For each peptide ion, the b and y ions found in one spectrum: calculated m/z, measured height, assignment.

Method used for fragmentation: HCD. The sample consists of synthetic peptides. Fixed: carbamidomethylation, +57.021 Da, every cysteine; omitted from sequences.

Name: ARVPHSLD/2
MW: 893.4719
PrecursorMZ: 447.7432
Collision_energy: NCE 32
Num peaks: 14
134.04 10 y1
228.15 100 b2
247.13 90 y2
281.17 969 b5^2
324.68 999 b6^2
327.21 140 b3
334.16 30 y3
381.22 110 b7^2
424.27 150 b4
471.22 50 y4
561.33 400 b5
568.27 40 y5
648.36 120 b6
667.34 20 y6

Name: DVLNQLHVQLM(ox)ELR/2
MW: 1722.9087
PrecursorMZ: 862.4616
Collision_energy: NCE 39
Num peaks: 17
175.12 550 y1
215.10 999 b2
288.20 724 y2
328.19 405 b3
417.25 101 y3
442.23 188 b4
521.28 87 y8^2
564.28 43 y4
570.29 275 b5
683.37 58 b6
775.41 58 b13^2
805.42 188 y6
820.43 159 b7
904.49 203 y7
919.50 130 b8
1041.55 203 y8
1154.64 87 y9

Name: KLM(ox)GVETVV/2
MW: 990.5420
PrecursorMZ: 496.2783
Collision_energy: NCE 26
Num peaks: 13
118.09 420 y1
217.15 150 y2
318.20 10 y3
337.68 20 b6^2
388.20 130 b7^2
389.22 30 b3
437.74 20 b8^2
447.24 20 y4
545.31 140 b5
546.31 30 y5
674.35 260 b6
775.40 999 b7
874.47 619 b8

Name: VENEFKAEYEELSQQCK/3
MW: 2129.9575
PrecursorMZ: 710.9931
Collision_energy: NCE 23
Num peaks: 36
147.11 120 y1
229.12 460 b2
307.14 150 y2
325.65 70 y5^2
343.16 60 b3
382.19 110 y6^2
435.20 130 y3
446.71 50 y7^2
472.20 100 b4
555.76 50 b9^2
563.26 190 y4
592.77 50 y9^2
619.27 70 b5
620.28 180 b10^2
650.29 989 y5
684.80 440 b11^2
741.34 80 b12^2
747.37 50 b6
756.85 60 y12^2
763.38 400 y6
784.86 60 b13^2
818.40 60 b7
830.39 230 y13^2
848.89 40 b14^2
892.42 270 y7
894.91 140 y14^2
912.92 40 b15^2
947.45 160 b8
951.93 999 y15^2
1016.45 300 y16^2
1021.46 130 y8
1110.51 140 b9
1184.53 70 y9
1239.55 140 b10
1368.60 190 b11
1481.68 40 b12

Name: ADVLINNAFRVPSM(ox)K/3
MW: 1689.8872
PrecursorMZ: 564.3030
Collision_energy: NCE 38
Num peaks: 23
147.11 320 y1
187.07 749 b2
286.14 999 b3
294.15 200 y2
381.18 90 y3
399.22 120 b4
440.74 20 y7^2
476.26 60 y8^2
478.23 370 y4
533.28 140 y9^2
577.30 60 y5
590.30 410 y10^2
607.34 10 b11^2
646.84 280 y11^2
703.38 130 y12^2
733.40 100 y6
740.39 10 b7
880.47 200 y7
951.51 170 y8
1065.55 150 y9
1179.59 210 y10
1213.67 20 b11
1292.68 40 y11

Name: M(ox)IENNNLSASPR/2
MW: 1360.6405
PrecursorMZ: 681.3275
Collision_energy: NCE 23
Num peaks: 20
261.13 639 b2
272.17 569 y2
359.20 639 y3
390.17 360 b3
430.24 270 y4
504.21 80 b4
517.27 749 y5
551.27 70 y10^2
618.26 110 b5
630.36 250 y6
732.30 80 b6
744.40 260 y7
845.38 260 b7
858.44 300 y8
932.41 20 b8
972.49 629 y9
1003.45 120 b9
1090.48 100 b10
1101.53 999 y10
1214.61 70 y11

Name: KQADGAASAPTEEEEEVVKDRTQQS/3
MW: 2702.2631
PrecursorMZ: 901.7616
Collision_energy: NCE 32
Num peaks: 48
234.11 128 y2
257.16 205 b2
328.20 230 b3
362.17 26 y3
431.72 154 y7^2
443.22 410 b4
463.21 51 y4
481.26 154 y8^2
499.75 51 b11^2
500.25 77 b5
530.79 128 y9^2
564.27 51 b12^2
571.28 256 b6
595.31 128 y10^2
619.32 461 y5
628.79 102 b13^2
642.32 282 b7
659.83 154 y11^2
693.31 154 b14^2
724.35 154 y12^2
729.35 230 b8
734.34 743 y6
757.83 128 b15^2
788.88 179 y13^2
800.39 794 b9
822.36 102 b16^2
853.40 205 y14^2
862.44 999 y7
871.89 51 b17^2
903.92 51 y15^2
952.45 794 y16^2
961.51 871 y8
987.97 230 y17^2
998.49 77 b11
1031.48 256 y18^2
1060.57 384 y9
1067.00 256 y19^2
1102.52 51 y20^2
1127.53 102 b12
1131.03 230 y21^2
1171.56 51 b22^2
1188.54 128 y22^2
1189.62 282 y10
1224.06 256 y23^2
1256.58 77 b13
1288.09 26 y24^2
1318.66 179 y11
1447.70 51 y12

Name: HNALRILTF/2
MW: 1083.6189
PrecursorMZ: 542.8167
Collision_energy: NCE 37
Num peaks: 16
166.09 140 y1
252.11 280 b2
267.13 100 y2
296.67 140 b5^2
323.15 40 b3
353.21 70 b6^2
409.75 90 b7^2
436.23 20 b4
460.28 50 b8^2
592.33 40 b5
649.40 40 y5
705.42 30 b6
762.49 110 y6
818.50 50 b7
833.52 519 y7
947.57 999 y8

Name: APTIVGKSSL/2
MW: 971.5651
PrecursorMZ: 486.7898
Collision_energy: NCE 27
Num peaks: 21
132.10 60 y1
169.10 250 b2
219.13 50 y2
270.14 260 b3
295.68 10 y6^2
306.17 20 y3
352.22 30 y7^2
383.23 140 b4
402.74 20 y8^2
421.24 10 b9^2
434.26 50 y4
451.27 909 y9^2
482.30 110 b5
491.28 529 y5
590.35 999 y6
667.41 20 b7
703.43 380 y7
754.45 30 b8
804.48 519 y8
841.48 50 b9
901.54 20 y9

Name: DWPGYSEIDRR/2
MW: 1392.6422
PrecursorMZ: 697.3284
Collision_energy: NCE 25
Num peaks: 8
175.12 30 y1
302.11 20 b2
331.22 150 y2
498.25 10 y8^2
546.78 200 y9^2
639.81 999 y10^2
948.41 20 b8
1063.44 30 b9

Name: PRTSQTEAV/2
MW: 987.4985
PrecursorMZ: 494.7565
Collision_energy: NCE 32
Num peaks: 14
118.09 360 y1
189.12 420 y2
254.16 80 b2
285.65 90 b5^2
318.17 20 y3
336.18 110 b6^2
355.21 30 b3
400.70 190 b7^2
436.22 60 b8^2
442.24 60 b4
570.30 430 b5
671.35 330 b6
800.39 999 b7
871.43 410 b8

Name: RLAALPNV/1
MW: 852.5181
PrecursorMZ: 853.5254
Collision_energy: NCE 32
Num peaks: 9
232.13 80 y2
270.19 120 b2
329.18 999 y3
341.23 100 b3
412.27 270 b4
442.27 170 y4
525.35 549 b5
622.40 50 b6
736.45 330 b7

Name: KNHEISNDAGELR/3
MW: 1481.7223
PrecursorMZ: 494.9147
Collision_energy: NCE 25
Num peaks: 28
175.12 44 y1
255.13 44 b4^2
273.16 33 y5^2
288.20 266 y2
311.67 189 b5^2
330.67 11 y6^2
355.19 178 b6^2
380.20 55 b3
387.69 44 y7^2
412.21 166 b7^2
417.25 67 y3
431.21 67 y8^2
469.72 833 b8^2
474.27 999 y4
505.24 355 b9^2
509.25 133 b4
533.75 44 b10^2
545.30 555 y5
598.27 155 b11^2
620.80 33 y11^2
622.33 155 b5
660.33 377 y6
677.82 33 y12^2
709.36 89 b6
774.37 166 y7
823.41 22 b7
861.41 211 y8
938.43 33 b8